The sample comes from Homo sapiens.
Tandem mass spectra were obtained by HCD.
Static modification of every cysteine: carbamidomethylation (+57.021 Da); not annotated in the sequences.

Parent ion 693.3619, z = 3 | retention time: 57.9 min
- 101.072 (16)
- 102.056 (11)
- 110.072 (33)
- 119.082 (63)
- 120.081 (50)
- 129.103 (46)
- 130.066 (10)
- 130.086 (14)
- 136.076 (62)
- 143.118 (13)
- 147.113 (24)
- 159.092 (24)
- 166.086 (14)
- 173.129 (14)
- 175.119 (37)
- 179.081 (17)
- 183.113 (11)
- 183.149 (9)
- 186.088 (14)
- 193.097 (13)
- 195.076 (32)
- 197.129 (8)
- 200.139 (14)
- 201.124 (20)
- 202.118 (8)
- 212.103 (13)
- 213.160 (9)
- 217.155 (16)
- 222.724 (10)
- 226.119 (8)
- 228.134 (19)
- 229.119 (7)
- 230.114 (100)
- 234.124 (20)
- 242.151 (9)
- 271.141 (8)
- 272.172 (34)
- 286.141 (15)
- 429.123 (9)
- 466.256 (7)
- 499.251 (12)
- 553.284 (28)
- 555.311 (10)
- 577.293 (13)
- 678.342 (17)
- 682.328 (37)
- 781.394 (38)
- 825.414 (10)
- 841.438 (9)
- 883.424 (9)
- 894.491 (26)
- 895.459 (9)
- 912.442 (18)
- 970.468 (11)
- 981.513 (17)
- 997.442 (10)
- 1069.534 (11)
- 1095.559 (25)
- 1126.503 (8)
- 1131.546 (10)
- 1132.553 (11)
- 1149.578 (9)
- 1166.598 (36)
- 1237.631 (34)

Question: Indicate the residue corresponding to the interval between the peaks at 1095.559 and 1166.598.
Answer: gap=71.039; residue=alanine (A); residue mass=71.037

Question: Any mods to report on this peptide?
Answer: No, none to report.

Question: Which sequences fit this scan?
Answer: TQIDGVNLAANSLVESGHPR, very high

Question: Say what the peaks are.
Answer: y1 = 175.119, y2 = 272.172, y4 = 466.256, y5 = 553.284, y6 = 682.328, y7 = 781.394, y9 = 981.513, y10 = 1095.559, y11 = 1166.598, y12 = 1237.631, b2 = 230.114, b8 = 841.438, b2-H2O = 212.103, b9-NH3 = 895.459, a2 = 202.118, GVN internal = 271.141, IDG internal = 286.141, imm. Q = 101.072, imm. E = 102.056, imm. H = 110.072

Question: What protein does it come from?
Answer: Spectrin beta chain, erythrocytic (SPTB, P11277), residues 902 to 921.

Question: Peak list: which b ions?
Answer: b2 and b8.

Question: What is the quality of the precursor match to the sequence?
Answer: Error in ppm: +4.2 (calculated m/z 693.3590).